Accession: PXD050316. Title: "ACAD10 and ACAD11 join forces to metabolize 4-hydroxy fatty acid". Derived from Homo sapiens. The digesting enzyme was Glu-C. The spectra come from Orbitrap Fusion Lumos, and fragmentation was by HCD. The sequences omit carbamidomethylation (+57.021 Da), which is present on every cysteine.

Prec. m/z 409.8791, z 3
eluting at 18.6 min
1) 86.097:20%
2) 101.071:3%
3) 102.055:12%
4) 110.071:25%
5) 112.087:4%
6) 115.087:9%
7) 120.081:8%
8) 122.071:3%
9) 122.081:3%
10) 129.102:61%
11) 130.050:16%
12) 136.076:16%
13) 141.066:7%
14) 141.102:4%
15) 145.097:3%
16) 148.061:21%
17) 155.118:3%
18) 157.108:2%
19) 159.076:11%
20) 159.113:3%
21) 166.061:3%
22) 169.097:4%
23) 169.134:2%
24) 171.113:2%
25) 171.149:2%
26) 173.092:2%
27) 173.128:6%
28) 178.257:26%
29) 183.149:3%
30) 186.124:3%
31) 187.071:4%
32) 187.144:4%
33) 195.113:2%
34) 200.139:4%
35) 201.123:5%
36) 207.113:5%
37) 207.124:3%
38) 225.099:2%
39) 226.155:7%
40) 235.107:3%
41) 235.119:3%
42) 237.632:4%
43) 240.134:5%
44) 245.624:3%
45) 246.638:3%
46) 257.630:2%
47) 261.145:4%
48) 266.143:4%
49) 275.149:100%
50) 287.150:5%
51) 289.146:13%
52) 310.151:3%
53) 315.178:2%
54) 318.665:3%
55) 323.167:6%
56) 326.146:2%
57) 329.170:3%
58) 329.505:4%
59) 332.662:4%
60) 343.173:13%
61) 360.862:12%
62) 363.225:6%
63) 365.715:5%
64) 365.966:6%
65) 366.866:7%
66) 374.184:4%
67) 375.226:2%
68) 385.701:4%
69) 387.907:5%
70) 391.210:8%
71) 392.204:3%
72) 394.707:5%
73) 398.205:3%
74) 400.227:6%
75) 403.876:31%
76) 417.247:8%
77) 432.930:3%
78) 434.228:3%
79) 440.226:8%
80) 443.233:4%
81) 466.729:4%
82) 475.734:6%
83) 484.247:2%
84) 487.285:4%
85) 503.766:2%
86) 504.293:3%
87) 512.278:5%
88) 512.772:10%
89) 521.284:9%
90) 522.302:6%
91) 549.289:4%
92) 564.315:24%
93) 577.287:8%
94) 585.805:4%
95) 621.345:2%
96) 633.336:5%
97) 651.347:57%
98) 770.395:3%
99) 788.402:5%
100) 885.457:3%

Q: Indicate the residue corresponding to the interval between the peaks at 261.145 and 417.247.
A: The distance between the peaks is 156.102, which fits the residue mass of arginine (R), 156.101.

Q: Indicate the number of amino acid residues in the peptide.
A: Number of residues: 10.

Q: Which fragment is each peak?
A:
| m/z | ion |
|---|---|
| 148.061 | y1 |
| 261.145 | y2 |
| 417.247 | y3 |
| 564.315 | y4 |
| 651.347 | y5 |
| 788.402 | y6 |
| 394.707 | y6++ |
| 885.457 | y7 |
| 443.233 | y7++ |
| 521.284 | y8++ |
| 585.805 | y9++ |
| 187.071 | b2 |
| 343.173 | b3 |
| 440.226 | b4 |
| 577.287 | b5 |
| 289.146 | b5++ |
| 332.662 | b6++ |
| 484.247 | b8++ |
| 130.050 | y1-H2O |
| 633.336 | y5-H2O |
| 770.395 | y6-H2O |
| 385.701 | y6-H2O++ |
| 434.228 | y7-H2O++ |
| 512.278 | y8-H2O++ |
| 512.772 | y8-NH3++ |
| 326.146 | b3-NH3 |
| 475.734 | b8-NH3++ |
| 159.076 | a2 |
| 315.178 | a3 |
| 549.289 | a5 |
| 403.876 | prec-H2O+++ |
| 207.113 | int SF-CO |
| 207.124 | int PH-CO |
| 225.099 | int HS |
| 235.107 | int SF |
| 235.119 | int PH |
| 391.210 | int SFR |
| 504.293 | int SFRL |
| 86.097 | immonium L/I |
| 102.055 | immonium E |
| 110.071 | immonium H |
| 112.087 | immonium R-NH3 |
| 120.081 | immonium F |

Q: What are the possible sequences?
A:
#1 GERPHSFRLE [high]

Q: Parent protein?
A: U4/U6.U5 tri-snRNP-associated protein 1 (SART1, O43290), residues 343 to 352.

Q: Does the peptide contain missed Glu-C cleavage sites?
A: Missed cleavage count: 1; located after E2.

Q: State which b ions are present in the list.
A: b2, b3, b4, b5, b6 and b8.